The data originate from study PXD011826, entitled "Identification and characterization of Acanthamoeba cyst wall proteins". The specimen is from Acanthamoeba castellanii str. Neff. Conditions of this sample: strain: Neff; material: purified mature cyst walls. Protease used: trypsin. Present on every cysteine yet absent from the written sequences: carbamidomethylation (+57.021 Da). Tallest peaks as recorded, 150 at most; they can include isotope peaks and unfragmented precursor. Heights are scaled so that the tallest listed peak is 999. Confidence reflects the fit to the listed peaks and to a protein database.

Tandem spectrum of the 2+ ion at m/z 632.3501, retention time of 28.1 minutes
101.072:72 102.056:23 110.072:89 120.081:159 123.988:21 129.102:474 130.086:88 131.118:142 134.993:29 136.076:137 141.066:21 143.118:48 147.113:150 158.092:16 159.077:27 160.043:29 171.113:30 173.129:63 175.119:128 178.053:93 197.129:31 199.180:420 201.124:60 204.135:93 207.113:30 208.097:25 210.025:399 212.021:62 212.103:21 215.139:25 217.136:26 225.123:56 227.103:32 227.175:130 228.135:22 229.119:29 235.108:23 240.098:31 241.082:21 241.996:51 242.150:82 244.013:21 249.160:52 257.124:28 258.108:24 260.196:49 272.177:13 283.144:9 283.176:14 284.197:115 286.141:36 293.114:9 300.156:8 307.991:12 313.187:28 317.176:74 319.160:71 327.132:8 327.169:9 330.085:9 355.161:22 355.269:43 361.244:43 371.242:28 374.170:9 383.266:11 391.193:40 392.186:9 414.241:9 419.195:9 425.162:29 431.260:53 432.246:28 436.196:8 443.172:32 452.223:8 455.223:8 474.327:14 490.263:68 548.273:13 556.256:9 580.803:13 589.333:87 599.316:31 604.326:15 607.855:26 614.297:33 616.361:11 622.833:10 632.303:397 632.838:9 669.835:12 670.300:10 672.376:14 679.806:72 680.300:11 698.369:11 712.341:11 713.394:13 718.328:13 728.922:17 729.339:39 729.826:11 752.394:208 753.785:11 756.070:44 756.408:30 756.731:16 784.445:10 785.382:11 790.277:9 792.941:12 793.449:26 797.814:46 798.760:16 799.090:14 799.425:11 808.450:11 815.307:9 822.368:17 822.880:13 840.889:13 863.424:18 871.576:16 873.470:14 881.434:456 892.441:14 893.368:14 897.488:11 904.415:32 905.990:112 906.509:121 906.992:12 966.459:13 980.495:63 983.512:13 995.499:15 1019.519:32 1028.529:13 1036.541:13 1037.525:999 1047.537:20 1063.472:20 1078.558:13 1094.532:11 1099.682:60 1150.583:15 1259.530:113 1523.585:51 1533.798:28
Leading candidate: LIGVEYVVSER (prob. 0.99)
Modified residues: none
Molecular formula: C57H94N14O18
Theoretical neutral mass: 1262.6871 Da
Error: -1.1 ppm
Backbone bonds with an ion: 8 of 10
Source protein: DUF1264 domain protein (ACA1_275590, L8GQW4)
Position in protein: 73-83
Species: Acanthamoeba castellanii
Residues whose order the peaks leave open: S9-E10
Marked peaks: imm(E) 102.056, imm(Y) 136.076, y1-17 158.092, y1 175.119, a2 199.180, b2 227.175, b3 284.197, internal-GVE 286.141, a4 355.269, y3-17 374.170, b4 383.266, y3 391.193, y4 490.263, y5 589.333, y6 752.394, y7-18 863.424, y7 881.434, y8 980.495, y9-18 1019.519, y9 1037.525
Probably mixed in: LQQESKPEQIEDLDRQIITLK (4+, m/z 631.85): y1 147.113, b2 242.150, y2 260.196, y3 361.244, y4 474.327, y7 871.576, y9 1099.682